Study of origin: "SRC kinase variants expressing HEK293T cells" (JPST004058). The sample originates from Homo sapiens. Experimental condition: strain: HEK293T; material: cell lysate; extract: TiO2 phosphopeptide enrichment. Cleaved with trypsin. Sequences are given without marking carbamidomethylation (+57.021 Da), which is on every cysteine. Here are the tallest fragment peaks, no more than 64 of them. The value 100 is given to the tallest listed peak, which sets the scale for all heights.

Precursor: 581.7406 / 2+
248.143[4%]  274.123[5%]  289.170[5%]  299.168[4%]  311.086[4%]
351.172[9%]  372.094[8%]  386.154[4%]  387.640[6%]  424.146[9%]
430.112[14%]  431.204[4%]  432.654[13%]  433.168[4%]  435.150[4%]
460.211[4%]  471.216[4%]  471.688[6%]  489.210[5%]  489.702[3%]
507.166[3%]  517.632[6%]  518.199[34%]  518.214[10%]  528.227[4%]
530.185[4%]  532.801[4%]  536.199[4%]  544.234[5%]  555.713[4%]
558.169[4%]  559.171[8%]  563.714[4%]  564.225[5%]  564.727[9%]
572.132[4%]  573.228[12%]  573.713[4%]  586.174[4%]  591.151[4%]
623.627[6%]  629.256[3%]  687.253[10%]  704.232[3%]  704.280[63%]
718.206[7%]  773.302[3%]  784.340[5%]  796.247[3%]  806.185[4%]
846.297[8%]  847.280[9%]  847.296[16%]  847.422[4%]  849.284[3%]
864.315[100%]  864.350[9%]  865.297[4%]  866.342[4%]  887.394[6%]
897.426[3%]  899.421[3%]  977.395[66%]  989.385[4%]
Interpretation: GQICWY(ph)QK
P(correct): 95%
Mods: phosphorylation on Y6 | Precursor error: -1.0 ppm | Backbone bonds with an ion: 4 of 7 | From protein: Farnesyl pyrophosphate synthase (FDPS, P14324) | Protein positions: 180-187 | Precursor neutral mass: 1161.467 Da | Order taken from the database: G1-Q2, Y6-K8
Annotated peaks:
248.143[4%](?)  274.123[5%](IC internal)  289.170[5%](?)  299.168[4%](b3)  311.086[4%](?)
351.172[9%](?)  372.094[8%](Y(ph)Q internal)  386.154[4%](?)  387.640[6%](?)  424.146[9%](y5-NH3^2)
430.112[14%](?)  431.204[4%](?)  432.654[13%](y5^2)  433.168[4%](?)  435.150[4%](?)
460.211[4%](?)  471.216[4%](?)  471.688[6%](?)  489.210[5%](y6^2)  489.702[3%](?)
507.166[3%](?)  517.632[6%](?)  518.199[34%](y3)  518.214[10%](?)  528.227[4%](?)
530.185[4%](?)  532.801[4%](?)  536.199[4%](?)  544.234[5%](?)  555.713[4%](?)
558.169[4%](?)  559.171[8%](?)  563.714[4%](?)  564.225[5%](?)  564.727[9%](?)
572.132[4%](?)  573.228[12%](prec-NH3^2)  573.713[4%](?)  586.174[4%](?)  591.151[4%](?)
623.627[6%](?)  629.256[3%](?)  687.253[10%](y4-NH3)  704.232[3%](?)  704.280[63%](y4)
718.206[7%](CWY(ph)Q internal)  773.302[3%](?)  784.340[5%](?)  796.247[3%](?)  806.185[4%](?)
846.297[8%](?)  847.280[9%](y5-NH3)  847.296[16%](?)  847.422[4%](?)  849.284[3%](?)
864.315[100%](y5)  864.350[9%](?)  865.297[4%](?)  866.342[4%](?)  887.394[6%](?)
897.426[3%](?)  899.421[3%](?)  977.395[66%](y6)  989.385[4%](?)